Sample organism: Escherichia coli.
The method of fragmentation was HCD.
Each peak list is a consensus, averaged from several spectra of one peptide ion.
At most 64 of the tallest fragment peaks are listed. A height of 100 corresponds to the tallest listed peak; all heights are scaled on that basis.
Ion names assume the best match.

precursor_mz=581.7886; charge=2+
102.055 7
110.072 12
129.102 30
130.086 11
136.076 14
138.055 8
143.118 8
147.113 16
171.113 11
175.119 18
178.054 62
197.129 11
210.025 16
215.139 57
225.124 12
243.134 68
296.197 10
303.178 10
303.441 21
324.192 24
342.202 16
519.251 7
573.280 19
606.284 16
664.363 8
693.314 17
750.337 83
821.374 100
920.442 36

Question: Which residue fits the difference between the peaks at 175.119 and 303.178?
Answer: Between the peaks lies a gap of 128.059, matching glutamine (Q), for which the residue mass is 128.059.

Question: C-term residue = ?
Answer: Residue: arginine (R).

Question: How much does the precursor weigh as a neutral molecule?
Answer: 1161.563 Da, from (m/z − 1.00728) × 2.

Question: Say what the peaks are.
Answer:
ion	m/z
y_1+	175.119
y_2+	303.178
y_4+	519.251
y_5+	606.284
y_6+	693.314
y_7+	750.337
y_8+	821.374
y_9+	920.442
b_2+	243.134
b_3+	342.202
b_2-H2O+	225.124
b_3-H2O+	324.192
a_1+	102.055
a_2+	215.139
prec-NH3++	573.280
VA-CO internal	143.118
VA internal	171.113

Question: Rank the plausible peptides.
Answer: ELVAGSSSEQR
Confidence: 99%

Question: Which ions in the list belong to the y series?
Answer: y1, y2, y4, y5, y6, y7, y8 and y9.

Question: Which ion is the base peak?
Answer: mz=821.374; ion=y_8+; description=the last 8 residues (AGSSSEQR), charge 1+

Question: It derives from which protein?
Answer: Uncharacterized oxidoreductase YeiQ (yeiQ, P33029), residues 431 to 441.